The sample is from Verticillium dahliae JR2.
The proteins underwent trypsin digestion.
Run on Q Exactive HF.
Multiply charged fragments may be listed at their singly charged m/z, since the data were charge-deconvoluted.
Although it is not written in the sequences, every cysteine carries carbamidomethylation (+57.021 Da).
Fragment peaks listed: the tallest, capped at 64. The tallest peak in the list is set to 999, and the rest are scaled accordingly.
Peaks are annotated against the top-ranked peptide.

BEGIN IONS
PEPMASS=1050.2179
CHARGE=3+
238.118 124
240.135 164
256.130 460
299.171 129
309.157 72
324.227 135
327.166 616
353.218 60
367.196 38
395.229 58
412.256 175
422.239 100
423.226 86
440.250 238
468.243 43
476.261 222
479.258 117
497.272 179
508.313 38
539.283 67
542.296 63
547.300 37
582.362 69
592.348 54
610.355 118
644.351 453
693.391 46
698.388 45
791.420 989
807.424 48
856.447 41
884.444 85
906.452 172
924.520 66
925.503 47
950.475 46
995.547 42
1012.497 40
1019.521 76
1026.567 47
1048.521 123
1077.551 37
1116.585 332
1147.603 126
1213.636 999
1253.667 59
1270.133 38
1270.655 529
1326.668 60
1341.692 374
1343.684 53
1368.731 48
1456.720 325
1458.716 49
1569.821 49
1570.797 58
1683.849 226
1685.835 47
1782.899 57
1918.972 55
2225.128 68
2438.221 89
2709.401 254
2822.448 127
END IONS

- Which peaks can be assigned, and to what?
  - y_4+, 476.261
- y_5+ +A, 547.300
- y_6+ +P, 644.351
- y_7+ +F, 791.420
- y_8+ +D, 906.452
- y_9+ +L, 1019.521
- y_10+ +P, 1116.585
- y_11+ +P, 1213.636
- y_12+ +G, 1270.655
- y_13+ +A, 1341.692
- y_14+ +D, 1456.720
- y_15+ +I, 1569.821
- y_16+ +N, 1683.849
- y_17+ +V, 1782.899
- y_21++, 1077.551
- y_22+ +A, 2225.128
- y_24+ +NV, 2438.221
- y_27+ +GLT, 2709.401
- b_3+ +SPA, 256.130
- b_4+ +A, 327.166
- b_5+ +L, 440.250
- b_6+ +G, 497.272
- b_7+ +L, 610.355
- b_10+ +TNV, 924.520
- b_11+ +A, 995.547
- b_3-H2O+, 238.118
- b_4-H2O+, 309.157
- b_5-H2O+, 422.239
- b_6-H2O+, 479.258
- b_7-H2O+, 592.348
- b_8-H2O+, 693.391
- b_21-NH3+, 1918.972
- a_4+, 299.171
- a_5+, 412.256
- a_7+, 582.362
- PAA internal, 240.135
- PAAL internal, 353.218
- PPLD internal, 423.226

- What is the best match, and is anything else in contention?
  SPAALGLTNVAGGEKVNIDAGPPLDFPAPFGR - secure

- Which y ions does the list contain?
  y4, y5, y6, y7, y8, y9, y10, y11, y12, y13, y14, y15, y16, y17, y21, y22, y24 and y27.

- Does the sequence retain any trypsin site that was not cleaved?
  The missed-cleavage count is 1, with no cut after K15.

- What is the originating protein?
  ATP citrate synthase (VDGE_06973, A0A444SB98), residues 303 to 334 (shared; other genes: 1).

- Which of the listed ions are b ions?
  b3, b4, b5, b6, b7, b10 and b11.